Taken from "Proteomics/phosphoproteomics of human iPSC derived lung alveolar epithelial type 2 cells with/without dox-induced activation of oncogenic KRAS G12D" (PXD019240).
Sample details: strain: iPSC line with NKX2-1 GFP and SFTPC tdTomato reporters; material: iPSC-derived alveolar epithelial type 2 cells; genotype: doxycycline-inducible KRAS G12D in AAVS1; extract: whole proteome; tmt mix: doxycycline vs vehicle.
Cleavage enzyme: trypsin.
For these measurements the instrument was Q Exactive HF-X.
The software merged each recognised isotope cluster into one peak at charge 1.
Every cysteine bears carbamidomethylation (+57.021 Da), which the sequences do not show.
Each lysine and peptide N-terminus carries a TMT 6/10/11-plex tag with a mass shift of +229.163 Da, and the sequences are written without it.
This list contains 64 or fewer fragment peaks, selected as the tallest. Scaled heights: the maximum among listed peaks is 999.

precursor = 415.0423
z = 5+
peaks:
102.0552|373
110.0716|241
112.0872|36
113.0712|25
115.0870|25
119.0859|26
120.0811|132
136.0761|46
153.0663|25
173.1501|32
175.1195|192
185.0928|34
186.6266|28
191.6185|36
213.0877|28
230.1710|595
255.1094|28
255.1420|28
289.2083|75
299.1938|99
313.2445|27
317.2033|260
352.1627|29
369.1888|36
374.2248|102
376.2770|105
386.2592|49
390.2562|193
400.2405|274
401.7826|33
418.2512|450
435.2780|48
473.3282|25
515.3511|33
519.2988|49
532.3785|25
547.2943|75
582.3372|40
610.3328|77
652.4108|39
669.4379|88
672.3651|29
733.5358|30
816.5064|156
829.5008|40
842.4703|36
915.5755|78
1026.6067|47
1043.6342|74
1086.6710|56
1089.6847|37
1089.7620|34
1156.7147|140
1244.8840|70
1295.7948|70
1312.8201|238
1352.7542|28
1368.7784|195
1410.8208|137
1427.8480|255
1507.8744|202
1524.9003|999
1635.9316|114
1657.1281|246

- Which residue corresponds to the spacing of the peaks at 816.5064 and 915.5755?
  Gap 99.0691: valine (V), residue mass 99.0684.

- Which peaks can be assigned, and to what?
  102.06 [Imm-E] | 110.07 [Imm-H] | 112.09 [Imm-R-NH3] | 120.08 [Imm-F] | 175.12 [y1+] | 185.09 [internal PD-CO] | 213.09 [internal PD] | 230.17 [cleaved tag] | 289.21 [a1+] | 317.20 [b1+] | 369.19 [internal PDR] | 390.26 [a2+] | 400.24 [b2-H2O+] | 418.25 [b2+] | 515.35 [y2-NH3+] | 519.30 [a3+] | 532.38 [y2+] | 547.29 [b3+] | 610.33 [internal PDRLQ] | 652.41 [y3-NH3+] | 669.44 [y3+] | 816.51 [y4+] | 915.58 [y5+] | 1026.61 [y6-NH3+] | 1043.63 [y6+] | 1156.71 [y7+] | 1295.79 [y8-NH3+] | 1312.82 [y8+] | 1410.82 [y9-NH3+] | 1427.85 [y9+] | 1507.87 [y10-NH3+] | 1524.90 [y10+] | 1635.93 [y11-H2O+]

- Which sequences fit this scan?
  STEPDRLQVFHKR
Posterior probability: 99%
Other candidates: none close

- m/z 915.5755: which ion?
  It is y5+ at m/z 915.5755: the last 5 residues (VFHKR), charge 1+.

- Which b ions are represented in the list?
  b1, b2 and b3.

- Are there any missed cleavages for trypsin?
  2 in total, after R6 and K12.

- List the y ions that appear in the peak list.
  y1, y2, y3, y4, y5, y6, y7, y8, y9 and y10.